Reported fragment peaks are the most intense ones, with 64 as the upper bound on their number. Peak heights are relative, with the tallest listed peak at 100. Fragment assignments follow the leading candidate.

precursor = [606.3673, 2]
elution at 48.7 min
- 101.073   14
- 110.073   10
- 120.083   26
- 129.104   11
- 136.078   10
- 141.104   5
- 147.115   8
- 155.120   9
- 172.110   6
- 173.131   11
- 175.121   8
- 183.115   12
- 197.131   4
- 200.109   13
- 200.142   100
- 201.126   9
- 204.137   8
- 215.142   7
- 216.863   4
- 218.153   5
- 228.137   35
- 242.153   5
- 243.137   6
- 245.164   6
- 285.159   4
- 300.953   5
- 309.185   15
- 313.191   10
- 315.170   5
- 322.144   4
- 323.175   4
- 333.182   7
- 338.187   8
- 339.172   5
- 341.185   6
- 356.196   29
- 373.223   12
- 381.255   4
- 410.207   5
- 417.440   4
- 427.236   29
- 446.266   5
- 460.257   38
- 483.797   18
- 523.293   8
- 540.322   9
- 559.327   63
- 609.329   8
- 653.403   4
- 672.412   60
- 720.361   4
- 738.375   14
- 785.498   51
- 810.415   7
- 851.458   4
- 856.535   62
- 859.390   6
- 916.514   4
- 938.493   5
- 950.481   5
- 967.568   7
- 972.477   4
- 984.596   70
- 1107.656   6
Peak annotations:
m/z 200.142: a2
m/z 984.596: y9
m/z 559.327: y5
m/z 856.535: y8
m/z 672.412: y6
m/z 785.498: y7
m/z 460.257: y4
m/z 228.137: b2
m/z 356.196: b3
m/z 427.236: b4
m/z 483.797: y9-H2O^2
m/z 101.073: Q immonium
m/z 373.223: y3
m/z 313.191: int(IQA)
m/z 540.322: b5
m/z 338.187: b3-H2O
m/z 175.121: y1
m/z 523.293: b5-NH3
m/z 967.568: y9-NH3
m/z 339.172: b3-NH3
m/z 242.153: int(IQ)
m/z 410.207: b4-NH3
m/z 653.403: b6
Best match: NIQALIVSPTR, firm, 99%
Modifications: none | Chemical formula: C53H94N16O16 | Monoisotopic mass: 1210.7034 Da | Precursor error: +13.8 ppm | Explained intensity: 69% | Stretches of unproven order: N1-I2, P9-T10
Probable second peptide in the scan: LSHISTGGGASLEYLEGK/3 at m/z 606.99, with y1 147.115, b2 201.126, y2 204.137, y3 333.182, y4 446.266, y5 609.329, y6 738.375, b9 810.415, y7 851.458, y8 938.493

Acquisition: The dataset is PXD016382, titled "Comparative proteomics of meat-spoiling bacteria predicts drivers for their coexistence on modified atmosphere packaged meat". Recorded for this sample: material: bacterial cells; medium: meat simulation medium; time: exponential growth phase. The protein sample was treated with trypsin for digestion. The instrument was Q Exactive HF-X, and the fragmentation method was HCD.